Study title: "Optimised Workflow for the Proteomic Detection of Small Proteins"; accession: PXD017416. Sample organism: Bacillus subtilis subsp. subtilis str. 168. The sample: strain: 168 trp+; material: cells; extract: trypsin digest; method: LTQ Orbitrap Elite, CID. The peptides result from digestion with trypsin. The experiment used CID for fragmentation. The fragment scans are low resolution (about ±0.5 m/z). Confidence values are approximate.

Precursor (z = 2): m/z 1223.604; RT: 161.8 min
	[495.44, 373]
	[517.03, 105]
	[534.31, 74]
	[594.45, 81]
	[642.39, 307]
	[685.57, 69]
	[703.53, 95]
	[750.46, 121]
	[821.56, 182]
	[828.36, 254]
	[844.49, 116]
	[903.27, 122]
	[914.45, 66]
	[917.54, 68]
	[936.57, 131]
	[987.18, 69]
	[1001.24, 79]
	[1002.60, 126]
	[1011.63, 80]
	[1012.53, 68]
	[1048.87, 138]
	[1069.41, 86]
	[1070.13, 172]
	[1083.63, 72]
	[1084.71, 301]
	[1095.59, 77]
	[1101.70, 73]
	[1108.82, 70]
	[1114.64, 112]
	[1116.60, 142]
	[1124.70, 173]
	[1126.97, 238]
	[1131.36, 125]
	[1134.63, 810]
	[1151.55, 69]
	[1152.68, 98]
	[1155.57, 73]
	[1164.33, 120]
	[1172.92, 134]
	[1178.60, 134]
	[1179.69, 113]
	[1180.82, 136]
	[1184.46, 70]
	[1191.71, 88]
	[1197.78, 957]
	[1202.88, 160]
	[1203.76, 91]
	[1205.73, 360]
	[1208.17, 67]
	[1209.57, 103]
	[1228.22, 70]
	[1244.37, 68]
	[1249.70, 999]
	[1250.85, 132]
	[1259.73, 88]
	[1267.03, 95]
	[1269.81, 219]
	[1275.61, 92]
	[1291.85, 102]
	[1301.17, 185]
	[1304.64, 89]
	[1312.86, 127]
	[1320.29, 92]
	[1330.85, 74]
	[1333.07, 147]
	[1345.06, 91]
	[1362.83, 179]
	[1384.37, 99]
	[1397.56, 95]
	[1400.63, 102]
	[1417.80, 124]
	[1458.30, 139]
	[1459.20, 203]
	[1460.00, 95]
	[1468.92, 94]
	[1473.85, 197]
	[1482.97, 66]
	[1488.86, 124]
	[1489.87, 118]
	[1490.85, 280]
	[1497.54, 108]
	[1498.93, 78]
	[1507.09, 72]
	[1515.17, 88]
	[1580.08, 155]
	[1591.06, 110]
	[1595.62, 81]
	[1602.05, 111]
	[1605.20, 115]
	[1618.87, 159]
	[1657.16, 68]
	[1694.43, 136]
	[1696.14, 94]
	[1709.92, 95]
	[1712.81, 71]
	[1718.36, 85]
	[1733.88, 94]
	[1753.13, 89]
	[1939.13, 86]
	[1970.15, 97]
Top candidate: [+26.0157]-LLELFWQQIDPTDAGGQFADR, fairly confident, 90%
Mods: an acetaldehyde adduct on the N-terminus | Share of listed intensity explained: 39% | Protein: Peptide methionine sulfoxide reductase MsrA (msrA, P54154) | Location: 73-93 | Species: Bacillus subtilis
Peak assignments: 495.44 (b4), 642.39 (b5), 750.46 (y7), 821.56 (y8), 903.27 (y16++), 936.57 (y9), 1084.71 (b8), 1116.60 (y11-H2O), 1134.63 (y11), 1180.82 (b9-NH3), 1197.78 (b9), 1249.70 (y12), 1250.85 (y12 13C), 1312.86 (b10), 1362.83 (y13), 1482.97 (a12), 1490.85 (y14), 1618.87 (y15), 1939.13 (b17)